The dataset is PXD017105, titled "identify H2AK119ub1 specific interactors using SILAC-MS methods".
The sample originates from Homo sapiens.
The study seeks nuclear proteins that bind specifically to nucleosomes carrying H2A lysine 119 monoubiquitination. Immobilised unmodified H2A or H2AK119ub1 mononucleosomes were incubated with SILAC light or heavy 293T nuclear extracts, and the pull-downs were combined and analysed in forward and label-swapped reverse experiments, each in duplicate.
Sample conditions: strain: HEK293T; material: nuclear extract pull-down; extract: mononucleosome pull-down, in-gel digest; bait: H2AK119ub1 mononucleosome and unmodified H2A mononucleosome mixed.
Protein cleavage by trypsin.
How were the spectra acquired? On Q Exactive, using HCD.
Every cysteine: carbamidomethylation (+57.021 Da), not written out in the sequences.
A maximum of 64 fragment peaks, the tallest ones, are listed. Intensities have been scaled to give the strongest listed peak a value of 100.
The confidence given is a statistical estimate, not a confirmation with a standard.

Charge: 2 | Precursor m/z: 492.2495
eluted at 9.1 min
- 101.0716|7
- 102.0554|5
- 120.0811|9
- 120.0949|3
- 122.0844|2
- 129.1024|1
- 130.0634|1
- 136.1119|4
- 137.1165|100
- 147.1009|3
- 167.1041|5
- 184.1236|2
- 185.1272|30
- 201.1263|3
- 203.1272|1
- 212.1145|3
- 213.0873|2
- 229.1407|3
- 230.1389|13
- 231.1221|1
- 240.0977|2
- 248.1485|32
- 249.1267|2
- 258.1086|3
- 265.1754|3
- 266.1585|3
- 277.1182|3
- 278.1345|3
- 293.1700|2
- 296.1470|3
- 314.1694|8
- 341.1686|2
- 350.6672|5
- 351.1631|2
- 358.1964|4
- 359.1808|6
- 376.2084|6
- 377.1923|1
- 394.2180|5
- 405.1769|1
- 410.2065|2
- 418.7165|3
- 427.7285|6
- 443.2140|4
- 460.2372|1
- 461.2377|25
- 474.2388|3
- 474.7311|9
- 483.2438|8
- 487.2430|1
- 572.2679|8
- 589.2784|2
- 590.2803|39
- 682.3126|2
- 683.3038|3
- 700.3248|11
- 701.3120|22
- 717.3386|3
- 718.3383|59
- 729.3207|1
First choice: EK(+8.01)QEFER(+10.01)
Confidence: 99%
Other candidates: none in contention
Chemical formula: C29[13C]12H64N6[15N]6O15 | Calculated mass: 982.4839 Da | Error: +0.6 ppm | Share of listed intensity explained: 60% | Source protein: Nucleolar transcription factor 1 (UBTF, P17480) | Residues: 168-174
Fragment ions: 101.0716 -> immonium Q; 102.0554 -> a1; 120.0811 -> immonium F; 185.1272 -> y1; 240.0977 -> QE-H2O internal; 248.1485 -> b2-H2O; 258.1086 -> QE internal; 265.1754 -> K(+8.01)Q internal; 266.1585 -> b2; 277.1182 -> EF internal; 314.1694 -> y2; 350.6672 -> y5-H2O++; 351.1631 -> y5-NH3++; 376.2084 -> b3-H2O; 377.1923 -> b3-NH3; 394.2180 -> b3; 405.1769 -> QEF internal; 427.7285 -> y6++; 461.2377 -> y3; 483.2438 -> prec-H2O++; 572.2679 -> y4-H2O; 590.2803 -> y4; 700.3248 -> y5-H2O; 701.3120 -> y5-NH3; 718.3383 -> y5